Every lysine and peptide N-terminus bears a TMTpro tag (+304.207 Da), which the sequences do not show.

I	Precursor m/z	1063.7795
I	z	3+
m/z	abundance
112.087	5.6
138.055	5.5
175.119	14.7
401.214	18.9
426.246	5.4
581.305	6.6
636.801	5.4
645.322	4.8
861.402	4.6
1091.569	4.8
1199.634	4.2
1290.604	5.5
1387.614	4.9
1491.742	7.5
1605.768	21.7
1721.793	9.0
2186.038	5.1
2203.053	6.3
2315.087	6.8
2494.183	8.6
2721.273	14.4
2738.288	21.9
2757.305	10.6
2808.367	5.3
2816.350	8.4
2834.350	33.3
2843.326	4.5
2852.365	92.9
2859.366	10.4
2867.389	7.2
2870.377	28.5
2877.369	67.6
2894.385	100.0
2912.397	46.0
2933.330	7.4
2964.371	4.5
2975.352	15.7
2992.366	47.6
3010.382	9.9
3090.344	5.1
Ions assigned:
| m/z | ion |
|---|---|
| 175.119 | y1 +R |
| 401.214 | y3 +PE |
| 1199.634 | b8 |
| 1491.742 | b10 +YE |
| 1721.793 | b12 +DD |
| 861.402 | b12^2+ |
| 581.305 | y5-H3PO4 |
| 112.087 | R-NH3 immonium |
Leading candidate: SRPQPAEEYEDDT[Phospho]ERRS[Phospho]PT[Phospho]PER
Confidence: good, 85%
Could also be: none
Modified residues: phosphorylation on T13, phosphorylation on S17 and phosphorylation on T19
Calculated mass: 3188.3175 Da
Explained intensity: 10%
Protein: Titin (TTN, Q8WZ42)
Position in protein: 33219-33240
Residues the ladder does not order: S1-E8, Y9-E10, T13-T19, P20-E21

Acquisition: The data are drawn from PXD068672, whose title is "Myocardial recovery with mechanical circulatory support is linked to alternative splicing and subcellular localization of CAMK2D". Sampled organism(s): Homo sapiens. Experimental condition: material: left ventricular myocardium. Proteolysis was carried out with trypsin. For these measurements the instrument was Q Exactive HF-X. Fragments with a clear isotope pattern were recalculated as singly charged ions.